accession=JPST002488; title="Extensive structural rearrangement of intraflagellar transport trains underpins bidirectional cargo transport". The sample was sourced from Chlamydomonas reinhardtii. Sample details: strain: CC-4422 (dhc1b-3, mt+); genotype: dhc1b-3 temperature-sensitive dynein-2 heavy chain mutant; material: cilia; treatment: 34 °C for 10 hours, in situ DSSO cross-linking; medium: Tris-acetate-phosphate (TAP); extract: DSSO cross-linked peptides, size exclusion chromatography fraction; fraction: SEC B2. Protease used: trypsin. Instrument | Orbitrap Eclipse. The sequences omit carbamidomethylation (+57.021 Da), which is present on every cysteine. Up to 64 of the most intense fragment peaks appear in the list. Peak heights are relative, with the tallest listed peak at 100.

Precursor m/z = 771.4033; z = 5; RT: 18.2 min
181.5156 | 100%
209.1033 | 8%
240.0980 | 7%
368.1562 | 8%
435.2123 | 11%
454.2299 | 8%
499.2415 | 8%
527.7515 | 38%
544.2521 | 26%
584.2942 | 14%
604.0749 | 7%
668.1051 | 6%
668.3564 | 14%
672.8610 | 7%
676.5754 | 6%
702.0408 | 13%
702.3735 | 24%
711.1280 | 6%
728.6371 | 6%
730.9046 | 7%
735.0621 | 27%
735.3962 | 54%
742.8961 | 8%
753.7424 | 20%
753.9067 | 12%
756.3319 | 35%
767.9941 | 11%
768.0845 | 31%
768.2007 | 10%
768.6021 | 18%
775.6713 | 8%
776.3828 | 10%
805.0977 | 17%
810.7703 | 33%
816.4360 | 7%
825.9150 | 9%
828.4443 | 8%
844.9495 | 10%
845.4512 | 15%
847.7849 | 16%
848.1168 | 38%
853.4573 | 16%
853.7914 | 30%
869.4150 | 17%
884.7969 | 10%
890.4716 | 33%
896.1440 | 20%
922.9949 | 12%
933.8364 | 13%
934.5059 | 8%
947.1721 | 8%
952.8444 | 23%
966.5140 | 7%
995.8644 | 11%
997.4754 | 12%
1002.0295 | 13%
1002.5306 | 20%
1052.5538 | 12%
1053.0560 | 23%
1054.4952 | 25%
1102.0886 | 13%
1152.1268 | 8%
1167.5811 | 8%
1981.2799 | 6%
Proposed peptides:
#1 HATYAPDLQGLQQQVVTGTGVGHLQQRPQAAAATSPR, highly likely
Precursor error: +0.6 ppm
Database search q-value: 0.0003
Organism: Chlamydomonas reinhardtii
Measured neutral mass: 3851.980 Da
Annotated peaks:
181.5156 | 100% <none>
209.1033 | 8% <b2>
240.0980 | 7% <none>
368.1562 | 8% <none>
435.2123 | 11% <b8^2>
454.2299 | 8% <int PDLQ>
499.2415 | 8% <b9^2>
527.7515 | 38% <b10^2>
544.2521 | 26% <b5>
584.2942 | 14% <b11^2>
604.0749 | 7% <none>
668.1051 | 6% <none>
668.3564 | 14% <y20^3>
672.8610 | 7% <none>
676.5754 | 6% <none>
702.0408 | 13% <y21^3>
702.3735 | 24% <y21^3 iso1>
711.1280 | 6% <none>
728.6371 | 6% <none>
730.9046 | 7% <none>
735.0621 | 27% <y22^3>
735.3962 | 54% <y22^3 iso1>
742.8961 | 8% <none>
753.7424 | 20% <none>
753.9067 | 12% <none>
756.3319 | 35% <b7>
767.9941 | 11% <precursor-NH3^5>
768.0845 | 31% <y23^3>
768.2007 | 10% <precursor-NH3^5 iso1>
768.6021 | 18% <none>
775.6713 | 8% <none>
776.3828 | 10% <b14^2>
805.0977 | 17% <none>
810.7703 | 33% <y24^3>
816.4360 | 7% <y15^2>
825.9150 | 9% <b15^2>
828.4443 | 8% <none>
844.9495 | 10% <y16^2>
845.4512 | 15% <y16^2 iso1>
847.7849 | 16% <none>
848.1168 | 38% <none>
853.4573 | 16% <y25^3>
853.7914 | 30% <y25^3 iso1>
869.4150 | 17% <b8>
884.7969 | 10% <none>
890.4716 | 33% <none>
896.1440 | 20% <y26^3>
922.9949 | 12% <y18^2>
933.8364 | 13% <y27^3>
934.5059 | 8% <none>
947.1721 | 8% <none>
952.8444 | 23% <y28^3>
966.5140 | 7% <none>
995.8644 | 11% <none>
997.4754 | 12% <b9>
1002.0295 | 13% <y20^2>
1002.5306 | 20% <y20^2 iso1>
1052.5538 | 12% <y21^2>
1053.0560 | 23% <y21^2 iso1>
1054.4952 | 25% <b10>
1102.0886 | 13% <y22^2>
1152.1268 | 8% <none>
1167.5811 | 8% <b11>
1981.2799 | 6% <none>